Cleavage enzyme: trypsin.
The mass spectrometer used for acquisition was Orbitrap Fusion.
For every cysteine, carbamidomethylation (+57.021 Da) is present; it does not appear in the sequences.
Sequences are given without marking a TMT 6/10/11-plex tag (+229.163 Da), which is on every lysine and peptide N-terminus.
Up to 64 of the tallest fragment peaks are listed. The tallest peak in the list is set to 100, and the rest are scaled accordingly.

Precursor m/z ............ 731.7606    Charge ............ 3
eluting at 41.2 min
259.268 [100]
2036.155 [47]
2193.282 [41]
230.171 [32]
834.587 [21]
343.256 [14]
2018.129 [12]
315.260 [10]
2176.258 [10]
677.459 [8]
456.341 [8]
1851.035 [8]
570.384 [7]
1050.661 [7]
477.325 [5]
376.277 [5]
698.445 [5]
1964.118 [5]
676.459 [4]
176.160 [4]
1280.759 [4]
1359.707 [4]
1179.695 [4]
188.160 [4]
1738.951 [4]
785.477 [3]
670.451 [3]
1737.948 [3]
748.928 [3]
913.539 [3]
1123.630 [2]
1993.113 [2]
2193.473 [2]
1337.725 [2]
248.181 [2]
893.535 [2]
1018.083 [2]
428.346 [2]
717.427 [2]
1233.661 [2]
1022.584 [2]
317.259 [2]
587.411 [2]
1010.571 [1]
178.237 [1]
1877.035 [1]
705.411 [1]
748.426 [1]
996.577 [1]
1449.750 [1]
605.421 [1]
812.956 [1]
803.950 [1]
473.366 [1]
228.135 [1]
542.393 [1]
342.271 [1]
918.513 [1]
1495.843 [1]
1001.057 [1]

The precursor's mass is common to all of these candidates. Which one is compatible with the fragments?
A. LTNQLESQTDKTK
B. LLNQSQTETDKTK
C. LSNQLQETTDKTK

B fits best.

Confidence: 99%
Explained peaks: parent (2193.282), whole tag (230.171), y3 (834.587), b1 (343.256), a1 (315.260), b2 (456.341), y12 (1851.035), b3 (570.384), y5 (1050.661), y2 (477.325), y1 (376.277), b4 (698.445), y7 (1280.759), b10 (1359.707), y6 (1179.695), y11 iso1 (1738.951), b5 (785.477), a4 (670.451), y11 (1737.948), b6 (913.539), a2 (428.346), y9²⁺ (748.426), b7-H2O (996.577), y10-NH3²⁺ (803.950), a3 (542.393), y9 (1495.843)